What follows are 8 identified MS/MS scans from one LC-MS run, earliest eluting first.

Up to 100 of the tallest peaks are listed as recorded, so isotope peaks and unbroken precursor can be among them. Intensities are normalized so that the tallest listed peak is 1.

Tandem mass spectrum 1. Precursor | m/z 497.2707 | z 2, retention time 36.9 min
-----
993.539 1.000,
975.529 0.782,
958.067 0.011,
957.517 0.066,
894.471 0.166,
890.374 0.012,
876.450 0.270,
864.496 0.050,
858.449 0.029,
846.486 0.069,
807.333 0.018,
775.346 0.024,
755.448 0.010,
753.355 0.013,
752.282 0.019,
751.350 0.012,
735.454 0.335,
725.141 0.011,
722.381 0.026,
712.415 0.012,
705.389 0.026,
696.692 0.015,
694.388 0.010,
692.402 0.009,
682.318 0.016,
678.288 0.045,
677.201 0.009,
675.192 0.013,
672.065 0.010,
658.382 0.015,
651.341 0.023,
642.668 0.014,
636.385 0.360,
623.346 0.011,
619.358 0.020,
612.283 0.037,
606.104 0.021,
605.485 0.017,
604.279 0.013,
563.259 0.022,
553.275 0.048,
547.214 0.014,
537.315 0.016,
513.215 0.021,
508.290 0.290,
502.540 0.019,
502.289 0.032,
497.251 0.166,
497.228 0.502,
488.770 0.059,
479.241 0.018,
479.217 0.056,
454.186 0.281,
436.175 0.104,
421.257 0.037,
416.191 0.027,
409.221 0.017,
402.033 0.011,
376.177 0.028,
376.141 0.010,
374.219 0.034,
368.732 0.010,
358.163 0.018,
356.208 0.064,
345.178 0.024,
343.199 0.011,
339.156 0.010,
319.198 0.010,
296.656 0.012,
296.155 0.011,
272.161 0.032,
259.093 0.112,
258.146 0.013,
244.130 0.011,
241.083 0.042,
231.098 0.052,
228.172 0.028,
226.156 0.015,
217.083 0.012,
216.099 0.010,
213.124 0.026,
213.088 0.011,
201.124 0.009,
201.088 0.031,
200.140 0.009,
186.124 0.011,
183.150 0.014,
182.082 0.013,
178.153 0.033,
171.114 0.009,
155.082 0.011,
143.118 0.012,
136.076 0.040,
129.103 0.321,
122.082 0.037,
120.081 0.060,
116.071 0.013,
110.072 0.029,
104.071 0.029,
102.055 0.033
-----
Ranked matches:
1. EEVKSFRV [0.99]
Fragment annotation: [(102.055, "a1"), (120.081, "imm. F"), (231.098, "a2"), (241.083, "b2-H2O"), (259.093, "b2"), (358.163, "b3"), (421.257, "y3"), (508.290, "y4"), (619.358, "y5-NH3"), (636.385, "y5"), (735.454, "y6"), (846.486, "y7-H2O"), (858.449, "b7-H2O"), (864.496, "y7"), (993.539, "precursor")]
Apparently also in the isolation window: RSDGFDEESQRY [z=3] - y1 182.082, b4 416.191, y4 553.275, b5 563.259, b6 678.288, y5 682.318, b7 807.333

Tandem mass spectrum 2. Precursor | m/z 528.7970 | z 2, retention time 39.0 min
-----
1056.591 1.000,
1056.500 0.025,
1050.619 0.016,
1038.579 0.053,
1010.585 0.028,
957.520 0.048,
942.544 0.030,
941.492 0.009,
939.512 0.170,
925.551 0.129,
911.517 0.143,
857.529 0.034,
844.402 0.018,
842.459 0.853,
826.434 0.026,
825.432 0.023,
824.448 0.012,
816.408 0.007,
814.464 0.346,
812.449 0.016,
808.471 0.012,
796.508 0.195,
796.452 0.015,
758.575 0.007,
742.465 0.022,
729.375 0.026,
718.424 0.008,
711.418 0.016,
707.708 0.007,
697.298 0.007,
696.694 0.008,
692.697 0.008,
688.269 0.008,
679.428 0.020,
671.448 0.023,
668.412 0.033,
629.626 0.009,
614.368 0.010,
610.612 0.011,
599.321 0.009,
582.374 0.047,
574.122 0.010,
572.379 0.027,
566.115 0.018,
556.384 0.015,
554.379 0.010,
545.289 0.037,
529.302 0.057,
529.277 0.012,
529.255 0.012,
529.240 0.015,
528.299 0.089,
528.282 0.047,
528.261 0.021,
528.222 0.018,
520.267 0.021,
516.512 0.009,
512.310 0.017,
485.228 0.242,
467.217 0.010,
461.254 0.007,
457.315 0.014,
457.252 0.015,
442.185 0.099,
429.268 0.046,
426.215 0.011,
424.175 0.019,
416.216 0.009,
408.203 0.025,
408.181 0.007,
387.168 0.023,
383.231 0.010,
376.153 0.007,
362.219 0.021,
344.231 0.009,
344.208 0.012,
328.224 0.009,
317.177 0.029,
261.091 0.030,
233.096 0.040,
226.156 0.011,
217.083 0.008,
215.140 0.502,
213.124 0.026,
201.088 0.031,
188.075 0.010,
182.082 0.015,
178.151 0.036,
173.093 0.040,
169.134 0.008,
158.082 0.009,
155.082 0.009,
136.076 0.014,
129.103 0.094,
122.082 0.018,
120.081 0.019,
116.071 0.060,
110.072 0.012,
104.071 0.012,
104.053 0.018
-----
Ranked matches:
1. MEKRPSLPV [0.99]
Fragment annotation: [(104.053, "imm. M"), (215.140, "y2"), (233.096, "a2"), (261.091, "b2"), (328.224, "y3"), (461.254, "b8-H2O++"), (512.310, "y5"), (545.289, "b4"), (668.412, "y6"), (729.375, "b6"), (796.508, "y7"), (814.464, "a7"), (824.448, "b7-H2O"), (825.432, "b7-NH3"), (842.459, "b7"), (911.517, "a8"), (925.551, "y8"), (939.512, "b8"), (1056.591, "precursor")]

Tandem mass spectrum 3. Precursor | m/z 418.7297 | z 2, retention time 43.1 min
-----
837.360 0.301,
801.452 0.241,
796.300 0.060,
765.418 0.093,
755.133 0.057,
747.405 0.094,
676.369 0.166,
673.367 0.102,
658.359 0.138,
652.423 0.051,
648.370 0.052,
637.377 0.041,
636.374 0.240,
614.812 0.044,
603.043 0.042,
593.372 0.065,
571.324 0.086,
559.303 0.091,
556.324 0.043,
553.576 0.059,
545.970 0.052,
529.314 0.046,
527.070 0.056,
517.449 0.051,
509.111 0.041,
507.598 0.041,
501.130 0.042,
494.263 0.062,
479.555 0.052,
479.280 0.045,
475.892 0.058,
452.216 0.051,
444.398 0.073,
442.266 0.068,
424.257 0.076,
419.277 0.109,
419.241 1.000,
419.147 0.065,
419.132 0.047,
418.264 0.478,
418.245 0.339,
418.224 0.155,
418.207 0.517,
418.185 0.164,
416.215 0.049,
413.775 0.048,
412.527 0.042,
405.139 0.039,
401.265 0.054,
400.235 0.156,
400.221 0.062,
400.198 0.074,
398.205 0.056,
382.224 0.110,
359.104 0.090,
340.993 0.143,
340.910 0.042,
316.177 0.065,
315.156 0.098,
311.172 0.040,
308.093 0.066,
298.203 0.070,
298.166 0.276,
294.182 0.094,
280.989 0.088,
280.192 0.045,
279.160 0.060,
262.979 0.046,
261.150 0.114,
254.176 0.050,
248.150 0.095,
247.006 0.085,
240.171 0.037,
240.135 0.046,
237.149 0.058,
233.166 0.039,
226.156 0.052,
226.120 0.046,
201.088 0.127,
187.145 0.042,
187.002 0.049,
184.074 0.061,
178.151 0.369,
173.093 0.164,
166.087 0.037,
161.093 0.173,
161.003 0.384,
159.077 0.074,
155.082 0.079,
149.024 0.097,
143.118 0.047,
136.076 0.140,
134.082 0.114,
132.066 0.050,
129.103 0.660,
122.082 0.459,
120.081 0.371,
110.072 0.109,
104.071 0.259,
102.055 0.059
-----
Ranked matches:
1. AEKLFSAA [0.99]
Fragment annotation: [(102.055, "imm. E"), (120.081, "imm. F"), (161.093, "y2"), (173.093, "a2"), (201.088, "b2"), (311.172, "b3-H2O"), (424.257, "b4-H2O"), (442.266, "b4"), (571.324, "b5-H2O"), (636.374, "y6"), (637.377, "y6 isotope"), (648.370, "a6"), (658.359, "b6-H2O"), (676.369, "b6"), (747.405, "b7"), (765.418, "y7")]

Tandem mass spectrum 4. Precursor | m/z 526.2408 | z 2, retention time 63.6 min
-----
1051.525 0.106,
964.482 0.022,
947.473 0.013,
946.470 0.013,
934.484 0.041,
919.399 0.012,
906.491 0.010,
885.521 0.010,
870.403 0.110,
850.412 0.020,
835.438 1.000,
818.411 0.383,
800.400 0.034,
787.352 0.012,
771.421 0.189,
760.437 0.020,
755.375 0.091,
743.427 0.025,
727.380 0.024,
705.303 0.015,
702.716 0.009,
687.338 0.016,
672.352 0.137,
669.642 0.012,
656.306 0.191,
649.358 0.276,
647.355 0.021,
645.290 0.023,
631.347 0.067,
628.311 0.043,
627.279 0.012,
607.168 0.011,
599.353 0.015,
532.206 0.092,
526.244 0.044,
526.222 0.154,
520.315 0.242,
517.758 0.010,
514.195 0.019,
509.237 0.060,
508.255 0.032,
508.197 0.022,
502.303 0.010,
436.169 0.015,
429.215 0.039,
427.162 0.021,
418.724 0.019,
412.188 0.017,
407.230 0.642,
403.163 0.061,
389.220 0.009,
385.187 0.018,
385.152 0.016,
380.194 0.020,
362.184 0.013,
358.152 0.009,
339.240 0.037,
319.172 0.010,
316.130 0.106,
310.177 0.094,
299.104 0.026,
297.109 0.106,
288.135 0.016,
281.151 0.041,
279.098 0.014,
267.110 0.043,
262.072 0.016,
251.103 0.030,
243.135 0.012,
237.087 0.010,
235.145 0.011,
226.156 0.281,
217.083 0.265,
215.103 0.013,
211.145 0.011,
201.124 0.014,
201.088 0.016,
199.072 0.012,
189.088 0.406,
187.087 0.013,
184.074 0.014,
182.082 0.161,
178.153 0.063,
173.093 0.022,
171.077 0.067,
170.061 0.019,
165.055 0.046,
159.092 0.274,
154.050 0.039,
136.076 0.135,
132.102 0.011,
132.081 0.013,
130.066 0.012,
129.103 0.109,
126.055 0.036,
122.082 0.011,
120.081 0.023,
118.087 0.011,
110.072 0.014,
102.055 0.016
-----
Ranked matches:
1. HELEFVDY [0.90]
Fragment annotation: [(102.055, "imm. E"), (110.072, "imm. H"), (120.081, "imm. F"), (136.076, "imm. Y"), (182.082, "y1"), (267.110, "b2"), (279.098, "y2-H2O"), (297.109, "y2"), (362.184, "b3-H2O"), (380.194, "b3"), (509.237, "b4"), (526.244, "precursor++"), (628.311, "a5"), (656.306, "b5"), (727.380, "a6"), (755.375, "b6"), (870.403, "b7")]
Apparently also in the isolation window: SEWELPKY [z=2] - b2 217.083, y2 310.177, b3 403.163, y3 407.230, y4 520.315, b4 532.206, b5 645.290, y5 649.358, y6 835.438, y7 964.482

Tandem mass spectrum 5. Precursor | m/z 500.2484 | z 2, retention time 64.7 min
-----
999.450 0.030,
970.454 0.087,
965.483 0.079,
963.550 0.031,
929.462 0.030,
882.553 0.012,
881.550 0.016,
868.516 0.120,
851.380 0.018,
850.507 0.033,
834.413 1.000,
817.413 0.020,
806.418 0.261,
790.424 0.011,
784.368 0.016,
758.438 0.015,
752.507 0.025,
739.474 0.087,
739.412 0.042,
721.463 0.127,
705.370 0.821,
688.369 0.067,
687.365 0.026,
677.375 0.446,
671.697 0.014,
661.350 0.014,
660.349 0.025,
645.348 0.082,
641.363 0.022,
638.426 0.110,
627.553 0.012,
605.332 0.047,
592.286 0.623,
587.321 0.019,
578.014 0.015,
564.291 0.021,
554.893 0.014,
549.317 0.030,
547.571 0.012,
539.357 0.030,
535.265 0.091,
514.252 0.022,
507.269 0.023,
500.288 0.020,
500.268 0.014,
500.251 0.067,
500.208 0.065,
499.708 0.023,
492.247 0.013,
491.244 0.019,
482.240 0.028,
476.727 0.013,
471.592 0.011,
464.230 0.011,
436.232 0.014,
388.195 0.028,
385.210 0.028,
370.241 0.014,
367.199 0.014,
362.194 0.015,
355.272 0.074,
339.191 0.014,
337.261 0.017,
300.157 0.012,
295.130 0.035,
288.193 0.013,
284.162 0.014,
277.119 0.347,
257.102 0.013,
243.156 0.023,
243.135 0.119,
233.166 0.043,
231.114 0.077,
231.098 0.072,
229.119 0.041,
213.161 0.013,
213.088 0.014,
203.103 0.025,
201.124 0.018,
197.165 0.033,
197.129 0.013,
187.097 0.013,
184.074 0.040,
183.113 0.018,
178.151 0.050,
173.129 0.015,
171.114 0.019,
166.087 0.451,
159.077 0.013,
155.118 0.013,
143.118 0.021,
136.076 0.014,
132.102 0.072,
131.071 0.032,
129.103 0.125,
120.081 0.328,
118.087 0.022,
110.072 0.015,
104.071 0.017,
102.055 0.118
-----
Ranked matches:
1. RSSGFGLEF [0.95]
Fragment annotation: [(102.055, "imm. E"), (120.081, "imm. F"), (143.118, "int(GL-CO)"), (166.087, "y1"), (171.114, "int(GL)"), (243.135, "int(LE)"), (277.119, "y2-H2O"), (295.130, "y2"), (300.157, "int(GLE)"), (388.195, "b4"), (491.244, "precursor-H2O++"), (500.251, "precursor++"), (507.269, "a5"), (535.265, "b5"), (564.291, "a6"), (592.286, "b6"), (677.375, "a7"), (687.365, "b7-H2O"), (705.370, "b7"), (806.418, "a8"), (834.413, "b8")]
Apparently also in the isolation window: KLLPSVTEL [z=2] - y1 132.102, b3 355.272, y3 362.194, b5 539.357, b6 638.426, y6 645.348, b7 739.474, b8 868.516

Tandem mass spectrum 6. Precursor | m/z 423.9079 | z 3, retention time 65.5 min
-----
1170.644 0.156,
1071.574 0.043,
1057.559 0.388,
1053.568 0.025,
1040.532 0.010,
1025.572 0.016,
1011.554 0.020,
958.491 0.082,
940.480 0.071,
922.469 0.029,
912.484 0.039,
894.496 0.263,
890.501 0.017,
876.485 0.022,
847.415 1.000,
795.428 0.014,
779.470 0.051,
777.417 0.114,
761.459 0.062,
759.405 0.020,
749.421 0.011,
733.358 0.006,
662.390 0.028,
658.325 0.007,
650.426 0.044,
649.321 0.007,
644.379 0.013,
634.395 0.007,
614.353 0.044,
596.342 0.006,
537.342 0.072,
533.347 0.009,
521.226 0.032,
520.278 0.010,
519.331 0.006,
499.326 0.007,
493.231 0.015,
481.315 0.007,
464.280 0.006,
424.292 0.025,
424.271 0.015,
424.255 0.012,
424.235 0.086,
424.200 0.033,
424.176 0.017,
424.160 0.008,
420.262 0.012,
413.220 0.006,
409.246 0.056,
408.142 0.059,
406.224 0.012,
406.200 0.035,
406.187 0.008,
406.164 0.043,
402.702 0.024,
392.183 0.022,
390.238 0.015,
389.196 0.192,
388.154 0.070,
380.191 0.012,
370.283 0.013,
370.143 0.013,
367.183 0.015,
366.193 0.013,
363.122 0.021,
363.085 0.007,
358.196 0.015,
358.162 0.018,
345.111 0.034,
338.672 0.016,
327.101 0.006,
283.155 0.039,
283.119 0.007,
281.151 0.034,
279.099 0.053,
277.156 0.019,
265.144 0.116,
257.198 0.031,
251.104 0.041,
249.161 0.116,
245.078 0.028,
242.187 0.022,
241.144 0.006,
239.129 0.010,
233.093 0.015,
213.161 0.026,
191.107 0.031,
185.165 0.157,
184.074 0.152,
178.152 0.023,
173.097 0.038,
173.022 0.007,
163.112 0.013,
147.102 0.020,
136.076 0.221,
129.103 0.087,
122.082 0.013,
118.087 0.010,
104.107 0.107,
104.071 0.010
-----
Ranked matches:
1. VLYDEIKKYV [0.99]
Fragment annotation: [(118.087, "y1"), (136.076, "imm. Y"), (185.165, "a2"), (213.161, "b2"), (281.151, "y2"), (358.162, "int(DEI)"), (370.283, "int(IKK)"), (390.238, "y6++"), (392.183, "int(LYD)"), (408.142, "int(YDE)"), (409.246, "y3"), (420.262, "int(KKY)"), (499.326, "int(EIKK)"), (519.331, "y4-H2O"), (520.278, "y8-H2O++"), (521.226, "int(LYDE)"), (533.347, "int(IKKY)"), (537.342, "y4"), (650.426, "y5"), (761.459, "y6-H2O"), (779.470, "y6"), (876.485, "y7-H2O"), (894.496, "y7"), (1040.532, "y8-NH3"), (1057.559, "y8"), (1170.644, "y9")]

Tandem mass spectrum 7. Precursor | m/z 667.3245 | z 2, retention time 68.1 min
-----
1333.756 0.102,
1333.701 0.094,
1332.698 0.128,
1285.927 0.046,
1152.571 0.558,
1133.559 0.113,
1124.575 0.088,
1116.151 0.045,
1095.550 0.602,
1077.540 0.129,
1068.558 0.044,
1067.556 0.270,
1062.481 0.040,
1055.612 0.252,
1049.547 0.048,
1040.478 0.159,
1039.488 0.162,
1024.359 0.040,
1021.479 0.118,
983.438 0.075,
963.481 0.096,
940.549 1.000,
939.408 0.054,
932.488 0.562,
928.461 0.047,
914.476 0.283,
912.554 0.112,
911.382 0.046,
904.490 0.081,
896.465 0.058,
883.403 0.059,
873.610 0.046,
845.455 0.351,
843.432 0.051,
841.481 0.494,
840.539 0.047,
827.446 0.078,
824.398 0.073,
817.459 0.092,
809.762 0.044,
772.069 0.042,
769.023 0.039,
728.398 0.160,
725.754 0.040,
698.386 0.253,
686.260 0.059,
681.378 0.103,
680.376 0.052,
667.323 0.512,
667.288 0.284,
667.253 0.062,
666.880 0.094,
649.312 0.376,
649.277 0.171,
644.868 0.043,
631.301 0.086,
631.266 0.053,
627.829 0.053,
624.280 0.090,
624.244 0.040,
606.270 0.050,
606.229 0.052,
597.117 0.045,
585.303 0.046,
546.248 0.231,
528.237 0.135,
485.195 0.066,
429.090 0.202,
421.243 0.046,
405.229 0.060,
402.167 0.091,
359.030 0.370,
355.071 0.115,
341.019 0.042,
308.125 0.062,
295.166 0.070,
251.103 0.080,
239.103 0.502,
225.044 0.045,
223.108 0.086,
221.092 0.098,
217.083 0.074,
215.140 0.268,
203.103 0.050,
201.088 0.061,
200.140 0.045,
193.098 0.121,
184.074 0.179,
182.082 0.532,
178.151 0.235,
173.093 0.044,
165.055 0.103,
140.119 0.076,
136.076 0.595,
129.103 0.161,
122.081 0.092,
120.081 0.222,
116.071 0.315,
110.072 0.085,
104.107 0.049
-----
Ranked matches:
1. EAERVLFSYGY [0.99]
Fragment annotation: [(120.081, "imm. F"), (136.076, "imm. Y"), (173.093, "a2"), (182.082, "y1"), (201.088, "b2"), (221.092, "y2-H2O"), (239.103, "y2"), (308.125, "int(SYG)"), (402.167, "y3"), (585.303, "b5"), (667.323, "precursor++"), (680.376, "b6-H2O"), (698.386, "b6"), (817.459, "a7"), (827.446, "b7-H2O"), (845.455, "b7"), (904.490, "a8"), (914.476, "b8-H2O"), (932.488, "b8"), (1067.556, "a9"), (1068.558, "a9 isotope"), (1077.540, "b9-H2O"), (1095.550, "b9"), (1124.575, "a10"), (1133.559, "y9"), (1152.571, "b10")]

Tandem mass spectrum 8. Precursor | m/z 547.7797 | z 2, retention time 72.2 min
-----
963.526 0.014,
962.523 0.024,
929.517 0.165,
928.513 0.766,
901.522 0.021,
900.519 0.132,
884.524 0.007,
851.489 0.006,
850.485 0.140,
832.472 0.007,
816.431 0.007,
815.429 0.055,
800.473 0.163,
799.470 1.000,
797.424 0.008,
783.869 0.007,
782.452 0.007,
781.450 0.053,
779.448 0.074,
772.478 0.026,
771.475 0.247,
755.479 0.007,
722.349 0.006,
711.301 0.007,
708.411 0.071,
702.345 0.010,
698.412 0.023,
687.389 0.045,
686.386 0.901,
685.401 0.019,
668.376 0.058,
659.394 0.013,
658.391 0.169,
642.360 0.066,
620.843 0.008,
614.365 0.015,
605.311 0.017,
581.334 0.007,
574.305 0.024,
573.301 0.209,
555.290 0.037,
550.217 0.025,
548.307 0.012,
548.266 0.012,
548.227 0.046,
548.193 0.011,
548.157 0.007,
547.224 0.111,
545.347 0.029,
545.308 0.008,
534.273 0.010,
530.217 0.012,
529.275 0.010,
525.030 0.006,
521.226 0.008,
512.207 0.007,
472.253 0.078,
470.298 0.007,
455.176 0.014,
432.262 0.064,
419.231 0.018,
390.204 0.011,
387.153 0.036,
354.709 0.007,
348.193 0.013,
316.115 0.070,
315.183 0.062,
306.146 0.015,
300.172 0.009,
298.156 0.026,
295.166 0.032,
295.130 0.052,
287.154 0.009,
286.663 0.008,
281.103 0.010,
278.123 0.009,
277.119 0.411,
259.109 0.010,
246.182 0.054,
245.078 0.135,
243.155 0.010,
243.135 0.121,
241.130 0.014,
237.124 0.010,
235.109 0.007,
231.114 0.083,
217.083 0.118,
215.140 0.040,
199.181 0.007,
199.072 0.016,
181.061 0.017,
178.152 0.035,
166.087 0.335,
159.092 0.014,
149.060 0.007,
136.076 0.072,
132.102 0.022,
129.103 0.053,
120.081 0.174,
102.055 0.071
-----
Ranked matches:
1. DEAAYIWKV [0.90]
Fragment annotation: [(102.055, "imm. E"), (136.076, "imm. Y"), (159.092, "imm. W"), (217.083, "a2"), (245.078, "b2"), (246.182, "y2"), (316.115, "b3"), (354.709, "y5++"), (387.153, "b4"), (432.262, "y3"), (545.347, "y4"), (550.217, "b5"), (708.411, "y5"), (779.448, "y6"), (850.485, "y7"), (851.489, "y7 isotope")]

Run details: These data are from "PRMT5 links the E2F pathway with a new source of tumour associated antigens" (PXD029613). The sample was taken from Homo sapiens. Immunopeptidomics of HLA class I peptides from HCT116 colon cancer cells treated with the PRMT5 inhibitor T1-44 or DMSO vehicle. The aim is to find retained-intron-derived peptides presented on MHC class I after PRMT5 inhibition. The sample: strain: HCT116; material: colon cancer cells. The peptides went into the measurement without being digested by a protease. The instrument used was Orbitrap Fusion Lumos.